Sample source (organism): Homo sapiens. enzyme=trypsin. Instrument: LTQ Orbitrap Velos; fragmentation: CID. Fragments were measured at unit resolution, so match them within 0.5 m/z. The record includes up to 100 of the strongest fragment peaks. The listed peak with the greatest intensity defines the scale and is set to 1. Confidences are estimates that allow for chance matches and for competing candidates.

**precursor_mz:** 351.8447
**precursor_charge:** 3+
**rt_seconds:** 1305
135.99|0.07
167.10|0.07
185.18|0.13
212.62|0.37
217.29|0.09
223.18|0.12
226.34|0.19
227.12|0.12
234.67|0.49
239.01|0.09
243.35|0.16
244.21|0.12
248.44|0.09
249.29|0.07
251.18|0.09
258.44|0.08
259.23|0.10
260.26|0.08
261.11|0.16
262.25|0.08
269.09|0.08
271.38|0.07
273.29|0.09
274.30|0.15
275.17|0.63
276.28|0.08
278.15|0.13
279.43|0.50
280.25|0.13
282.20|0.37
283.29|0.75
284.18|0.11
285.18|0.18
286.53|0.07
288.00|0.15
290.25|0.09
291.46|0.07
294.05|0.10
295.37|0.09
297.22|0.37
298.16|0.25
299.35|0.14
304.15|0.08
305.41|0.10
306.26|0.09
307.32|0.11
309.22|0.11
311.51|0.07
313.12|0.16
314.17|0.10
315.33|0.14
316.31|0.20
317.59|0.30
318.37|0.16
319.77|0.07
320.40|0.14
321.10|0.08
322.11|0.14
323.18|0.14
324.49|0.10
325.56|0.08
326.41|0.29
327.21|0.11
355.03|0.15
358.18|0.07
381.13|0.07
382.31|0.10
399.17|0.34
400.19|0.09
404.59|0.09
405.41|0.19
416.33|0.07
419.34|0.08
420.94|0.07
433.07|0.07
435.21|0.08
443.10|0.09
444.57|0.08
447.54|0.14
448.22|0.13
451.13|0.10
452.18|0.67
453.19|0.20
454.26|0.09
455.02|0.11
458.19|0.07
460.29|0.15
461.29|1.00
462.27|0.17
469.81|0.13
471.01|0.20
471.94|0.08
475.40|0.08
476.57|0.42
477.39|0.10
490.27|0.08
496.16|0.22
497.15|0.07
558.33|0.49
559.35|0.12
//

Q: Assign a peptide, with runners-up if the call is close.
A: C(cam)HTPPLYR(+10) (probable, 95%)

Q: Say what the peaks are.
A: 185.18 is y1 +R(+10), 461.29 is y3 +LY, 558.33 is y4 +P, 399.17 is b3 +C(cam)HT, 496.16 is b4 +P, 297.22 is b5²⁺ +P, 435.21 is b7²⁺ +LY, 167.10 is y1-H2O, 381.13 is b3-H2O, 135.99 is imm Y, 400.19 is b3 13C, 462.27 is y3 13C, 497.15 is b4 13C, 559.35 is y4 13C

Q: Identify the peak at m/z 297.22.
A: The ion b5²⁺ gives the peak at m/z 297.22; it corresponds to the first 5 residues (CHTPP), charge 2+.

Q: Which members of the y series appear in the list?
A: y1, y3 and y4.